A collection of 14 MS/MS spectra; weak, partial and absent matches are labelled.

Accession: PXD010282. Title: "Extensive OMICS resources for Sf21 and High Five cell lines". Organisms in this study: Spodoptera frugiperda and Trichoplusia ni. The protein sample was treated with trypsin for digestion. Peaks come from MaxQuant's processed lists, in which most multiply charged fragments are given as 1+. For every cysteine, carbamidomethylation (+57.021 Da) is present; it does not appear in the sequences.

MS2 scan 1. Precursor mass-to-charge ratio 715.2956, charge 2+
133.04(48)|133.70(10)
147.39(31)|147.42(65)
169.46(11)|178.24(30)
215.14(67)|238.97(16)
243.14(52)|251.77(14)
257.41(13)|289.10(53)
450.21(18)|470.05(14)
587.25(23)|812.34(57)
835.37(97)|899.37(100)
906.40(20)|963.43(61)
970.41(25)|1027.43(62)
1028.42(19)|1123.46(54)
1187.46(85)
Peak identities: y7+ = 899.37, y7-CH4SO+ = 835.37, y10+ = 1187.46, a2+ = 215.14, y9+ = 1027.43, y9-CH4SO+ = 963.43, y6+ = 812.34, y10-CH4SO+ = 1123.46, internal-CGA = 289.10, b2+ = 243.14, imm(C(cam)) = 133.04, y8+ = 970.41, y8-CH4SO+ = 906.40, y3+ = 450.21
Match: LECGASSM(ox)QGW(diox)R (prob. 85%) / anything else (prob. 15%)

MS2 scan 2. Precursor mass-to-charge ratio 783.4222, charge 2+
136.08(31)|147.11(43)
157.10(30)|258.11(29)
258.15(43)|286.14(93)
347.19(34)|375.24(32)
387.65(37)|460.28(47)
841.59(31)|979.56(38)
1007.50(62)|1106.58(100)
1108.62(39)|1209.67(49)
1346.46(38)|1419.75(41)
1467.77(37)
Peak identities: b11+ = 1106.58, b3+ = 286.14, b10+ = 1007.50, y11+ = 1209.67, y4+ = 460.28, a3+ = 258.15, y1+ = 147.11, b14+ = 1419.75, y10+ = 1108.62, y3+ = 347.19, b2+ = 157.10, internal-GEA = 258.11
Match: VGEATETALIVLAEK with a sodium ion in place of a proton (+21.982 Da); the site is not settled (prob. 90%)

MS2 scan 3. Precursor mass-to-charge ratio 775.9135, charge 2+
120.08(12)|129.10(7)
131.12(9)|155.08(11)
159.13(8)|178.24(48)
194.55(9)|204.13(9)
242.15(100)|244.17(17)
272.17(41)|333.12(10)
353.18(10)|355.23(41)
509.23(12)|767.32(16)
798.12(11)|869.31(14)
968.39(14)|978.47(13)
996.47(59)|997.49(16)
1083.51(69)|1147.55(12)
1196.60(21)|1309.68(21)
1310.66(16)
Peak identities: b2+ = 242.15, y9+ = 1083.51, y8+ = 996.47, b3+ = 355.23, y11+ = 1309.68, y10+ = 1196.60, y8-H2O+ = 978.47, imm(F) = 120.08, y4+ = 509.23, y2+ = 204.13, y1-H2O+ = 129.10
Match: LQLLSPFDKW(kyn)DGK (prob. 85%) / anything else (prob. 15%)

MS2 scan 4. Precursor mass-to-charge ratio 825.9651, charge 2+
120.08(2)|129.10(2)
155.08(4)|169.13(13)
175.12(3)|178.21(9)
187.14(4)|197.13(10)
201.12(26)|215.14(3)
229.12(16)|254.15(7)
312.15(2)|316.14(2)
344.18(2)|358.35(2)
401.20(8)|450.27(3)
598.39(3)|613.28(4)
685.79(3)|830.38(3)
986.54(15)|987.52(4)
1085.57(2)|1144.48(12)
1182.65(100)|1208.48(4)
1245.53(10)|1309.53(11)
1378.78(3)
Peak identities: y11+ = 1182.65, b2+ = 201.12, y9+ = 986.54, internal-PV-CO = 169.13, internal-PV = 197.13, b3-H2O+ = 254.15, y1+ = 175.12, y13+ = 1378.78, b5-H2O+ = 450.27
Match: LSAPVPVGAEQEALLR picked at isotope +1 (prob. 90%)

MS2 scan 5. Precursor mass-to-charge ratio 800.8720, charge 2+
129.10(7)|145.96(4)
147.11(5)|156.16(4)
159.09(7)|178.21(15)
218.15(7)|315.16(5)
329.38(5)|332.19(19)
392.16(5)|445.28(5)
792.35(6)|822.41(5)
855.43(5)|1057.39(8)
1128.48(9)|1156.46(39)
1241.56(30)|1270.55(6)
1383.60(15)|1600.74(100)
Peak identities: prec+ = 1600.74, b11+ = 1156.46, y3+ = 332.19, b13+ = 1383.60, a11+ = 1128.48, b10+ = 1057.39, imm(W) = 159.09, y1-H2O+ = 129.10, y2+ = 218.15, prec-NH3++ = 792.35, y1+ = 147.11, y3-NH3+ = 315.16, y4+ = 445.28
Match: NGPSGSEGYWVINAK and a sodium ion in place of a proton (+21.982 Da), position not fixed by the fragments (prob. 40%) / anything else (prob. 60%)

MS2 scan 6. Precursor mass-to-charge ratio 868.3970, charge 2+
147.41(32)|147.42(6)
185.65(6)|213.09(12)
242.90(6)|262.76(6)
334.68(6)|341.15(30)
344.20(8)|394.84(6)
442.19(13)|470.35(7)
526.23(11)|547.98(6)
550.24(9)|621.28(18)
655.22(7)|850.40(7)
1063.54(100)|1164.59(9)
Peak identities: y10+ = 1063.54, internal-PDQ = 341.15, y6+ = 621.28, internal-PDQT = 442.19, internal-DP = 213.09, y11+ = 1164.59, y5+ = 550.24, y8-NH3+ = 850.40, b6-NH3+ = 655.22
Match: DDPDQTPVFVASNDSK picked at isotope +1 (prob. 90%)

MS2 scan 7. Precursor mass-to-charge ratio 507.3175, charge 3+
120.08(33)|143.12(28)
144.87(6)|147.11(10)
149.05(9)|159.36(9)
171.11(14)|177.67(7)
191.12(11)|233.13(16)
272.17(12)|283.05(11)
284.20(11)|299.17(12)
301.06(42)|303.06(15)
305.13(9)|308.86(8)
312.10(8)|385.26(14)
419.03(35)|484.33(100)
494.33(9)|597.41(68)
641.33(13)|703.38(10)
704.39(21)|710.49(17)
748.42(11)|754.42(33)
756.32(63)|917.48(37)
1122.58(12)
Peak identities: y4+ = 484.33, y5+ = 597.41, a2+ = 143.12, y6+ = 710.49, y3+ = 385.26, b2+ = 171.11, b3+ = 299.17, y2+ = 272.17
Match: GLQLAPSAALLVLPR picked at isotope +1 (prob. 99%)

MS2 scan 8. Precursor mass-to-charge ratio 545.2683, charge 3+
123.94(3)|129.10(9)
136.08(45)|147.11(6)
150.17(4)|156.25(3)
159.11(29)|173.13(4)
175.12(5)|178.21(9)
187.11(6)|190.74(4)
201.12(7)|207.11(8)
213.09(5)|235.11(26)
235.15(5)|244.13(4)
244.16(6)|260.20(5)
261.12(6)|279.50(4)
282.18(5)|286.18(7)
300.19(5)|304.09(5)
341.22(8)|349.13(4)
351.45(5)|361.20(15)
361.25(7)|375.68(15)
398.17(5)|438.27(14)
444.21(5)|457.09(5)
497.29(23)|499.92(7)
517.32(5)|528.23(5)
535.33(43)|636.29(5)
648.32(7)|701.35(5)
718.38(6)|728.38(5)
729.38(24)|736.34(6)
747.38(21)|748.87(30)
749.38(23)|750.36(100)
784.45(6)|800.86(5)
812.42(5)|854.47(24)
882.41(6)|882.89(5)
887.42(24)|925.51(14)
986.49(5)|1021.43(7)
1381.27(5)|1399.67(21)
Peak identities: y5+ = 750.36, imm(Y) = 136.08, y12++ = 748.87, y6+ = 887.42, b7-H2O+ = 729.38, b7+ = 747.38, y11+ = 1399.67, y2+ = 361.20, y5++ = 375.68, internal-QIV = 341.22, b6+ = 648.32, internal-PY = 261.12, y6++ = 444.21, y7+ = 986.49, y1+ = 175.12, internal-PN(deam) = 213.09
Match: HPN(deam)GQIVHPYEWR (prob. 90%)

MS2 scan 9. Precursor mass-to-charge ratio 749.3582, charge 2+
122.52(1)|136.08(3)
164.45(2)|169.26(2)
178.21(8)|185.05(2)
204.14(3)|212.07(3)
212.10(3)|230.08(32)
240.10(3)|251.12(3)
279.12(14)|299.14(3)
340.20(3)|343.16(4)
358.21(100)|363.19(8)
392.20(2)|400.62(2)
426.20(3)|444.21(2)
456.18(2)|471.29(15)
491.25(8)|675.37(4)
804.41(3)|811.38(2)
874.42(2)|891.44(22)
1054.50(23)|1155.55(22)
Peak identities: b2+ = 230.08, y9+ = 1054.50, y10+ = 1155.55, y8+ = 891.44, y3+ = 363.19, y4+ = 491.25, b3+ = 343.16, y6+ = 675.37, b4-H2O+ = 426.20, b2-H2O+ = 212.07, y7+ = 804.41, imm(Y) = 136.08, y8-NH3+ = 874.42, b4+ = 444.21
Match: N(deam)NLTYSEALQSEK (prob. 50%) / NN(deam)LTYSEALQSEK (prob. 45%)

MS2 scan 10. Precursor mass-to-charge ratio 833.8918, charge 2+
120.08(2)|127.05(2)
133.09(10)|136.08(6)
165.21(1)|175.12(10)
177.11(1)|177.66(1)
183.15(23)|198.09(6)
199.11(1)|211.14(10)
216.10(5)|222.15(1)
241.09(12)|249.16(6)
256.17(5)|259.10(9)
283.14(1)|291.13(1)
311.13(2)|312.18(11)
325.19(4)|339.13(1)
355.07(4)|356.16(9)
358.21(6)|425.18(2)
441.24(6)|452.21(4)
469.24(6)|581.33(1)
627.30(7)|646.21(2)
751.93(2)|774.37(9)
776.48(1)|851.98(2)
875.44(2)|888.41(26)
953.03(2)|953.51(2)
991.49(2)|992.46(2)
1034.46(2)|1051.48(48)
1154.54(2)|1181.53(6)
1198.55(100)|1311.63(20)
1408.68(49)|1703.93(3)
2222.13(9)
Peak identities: y8+ = 1198.55, y10+ = 1408.68, y7+ = 1051.48, y6+ = 888.41, internal-PI-CO = 183.15, y9+ = 1311.63, b2-H2O+ = 241.09, y2+ = 312.18, internal-PI = 211.14, y1+ = 175.12, b3+ = 356.16, b2+ = 259.10, y5+ = 774.37, y4+ = 627.30, y8-NH3+ = 1181.53, b4+ = 469.24, internal-PIF = 358.21, imm(Y) = 136.08, b4-NH3+ = 452.21, internal-NPI = 325.19, imm(F) = 120.08, b3-NH3+ = 339.13
Match: (carb)-TNPIFYNFWEHR (prob. 85%) / anything else (prob. 15%)

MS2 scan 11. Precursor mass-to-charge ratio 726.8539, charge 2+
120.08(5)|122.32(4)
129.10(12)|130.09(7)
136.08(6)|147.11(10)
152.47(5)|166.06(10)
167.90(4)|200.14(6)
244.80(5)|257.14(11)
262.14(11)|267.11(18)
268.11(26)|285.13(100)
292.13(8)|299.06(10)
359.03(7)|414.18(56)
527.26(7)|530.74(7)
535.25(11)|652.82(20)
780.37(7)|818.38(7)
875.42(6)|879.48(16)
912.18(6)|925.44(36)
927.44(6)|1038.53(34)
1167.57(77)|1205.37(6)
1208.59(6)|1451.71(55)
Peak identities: b2+ = 285.13, y9+ = 1167.57, b3+ = 414.18, y7+ = 925.44, y8+ = 1038.53, y10++ = 652.82, internal-HE = 267.11, y1-H2O+ = 129.10, y2+ = 262.14, y4+ = 535.25, a2+ = 257.14, y1+ = 147.11, internal-YQ = 292.13, y1-NH3+ = 130.09, b6+ = 818.38, b4+ = 527.26, imm(Y) = 136.08, imm(F) = 120.08
Match: FHEIYQVCLDK picked at isotope +1 (prob. 99%)

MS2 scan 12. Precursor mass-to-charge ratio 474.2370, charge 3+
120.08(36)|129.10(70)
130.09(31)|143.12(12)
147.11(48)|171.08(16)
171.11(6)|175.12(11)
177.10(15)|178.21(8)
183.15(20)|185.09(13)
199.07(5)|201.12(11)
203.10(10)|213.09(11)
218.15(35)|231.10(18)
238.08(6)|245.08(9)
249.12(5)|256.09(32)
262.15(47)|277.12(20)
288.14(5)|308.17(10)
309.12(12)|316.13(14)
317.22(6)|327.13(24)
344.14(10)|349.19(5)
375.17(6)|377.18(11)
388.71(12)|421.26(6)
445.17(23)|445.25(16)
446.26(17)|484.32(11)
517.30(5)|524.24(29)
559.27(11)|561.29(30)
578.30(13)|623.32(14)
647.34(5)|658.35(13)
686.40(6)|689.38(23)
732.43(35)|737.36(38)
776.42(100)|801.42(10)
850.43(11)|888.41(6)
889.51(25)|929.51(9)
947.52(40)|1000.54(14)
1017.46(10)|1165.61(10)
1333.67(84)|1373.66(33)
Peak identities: y7+ = 776.42, y12-H2O+ = 1333.67, y1-H2O+ = 129.10, y1+ = 147.11, imm(F) = 120.08, y2+ = 218.15, b3+ = 256.09, y1-NH3+ = 130.09, y5+ = 561.29, y8+ = 889.51, y6+ = 689.38, internal-FE = 277.12, y4+ = 446.26, a2+ = 171.08, y8++ = 445.25, y9-H2O+ = 1000.54, y7++ = 388.71, internal-VA-CO = 143.12, y2-NH3+ = 201.12, internal-DEV = 344.14, y10+ = 1165.61, internal-DE = 245.08, y3+ = 317.22, b3-H2O+ = 238.08, internal-VA = 171.11, internal-FE-CO = 249.12, b2+ = 199.07
Match: S(-h2o)EGFEISKDEVAK (prob. 50%) / SE(-h2o)GFEISKDEVAK (prob. 40%)

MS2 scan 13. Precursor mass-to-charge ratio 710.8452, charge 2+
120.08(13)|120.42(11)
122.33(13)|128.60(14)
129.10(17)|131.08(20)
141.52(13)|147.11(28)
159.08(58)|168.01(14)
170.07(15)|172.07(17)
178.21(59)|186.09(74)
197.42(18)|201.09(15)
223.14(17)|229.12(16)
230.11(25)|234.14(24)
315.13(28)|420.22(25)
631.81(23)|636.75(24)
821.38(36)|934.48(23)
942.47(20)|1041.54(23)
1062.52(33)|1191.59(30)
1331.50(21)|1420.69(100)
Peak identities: prec+ = 1420.69, b2+ = 159.08, y6+ = 821.38, y8+ = 1062.52, y9+ = 1191.59, y1+ = 147.11, y3+ = 420.22, b3+ = 230.11, y2+ = 234.14, y7+ = 934.48, y10++ = 631.81, a2+ = 131.08, y1-H2O+ = 129.10
Match: SAAEQLYHTWSK (prob. 99%)

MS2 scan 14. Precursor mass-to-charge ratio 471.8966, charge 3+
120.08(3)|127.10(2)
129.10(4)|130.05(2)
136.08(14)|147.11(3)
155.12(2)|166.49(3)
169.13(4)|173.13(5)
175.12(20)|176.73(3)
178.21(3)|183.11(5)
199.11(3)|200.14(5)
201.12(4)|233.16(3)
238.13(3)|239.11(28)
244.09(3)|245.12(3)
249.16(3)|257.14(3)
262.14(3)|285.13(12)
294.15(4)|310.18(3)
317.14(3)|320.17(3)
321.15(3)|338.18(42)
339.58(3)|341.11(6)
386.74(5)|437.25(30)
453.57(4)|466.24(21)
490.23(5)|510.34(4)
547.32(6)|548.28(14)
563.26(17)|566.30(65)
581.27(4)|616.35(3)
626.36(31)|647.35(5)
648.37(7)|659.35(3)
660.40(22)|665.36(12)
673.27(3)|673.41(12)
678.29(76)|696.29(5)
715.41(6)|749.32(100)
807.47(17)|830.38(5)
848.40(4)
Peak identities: nothing assigned
Match: unidentified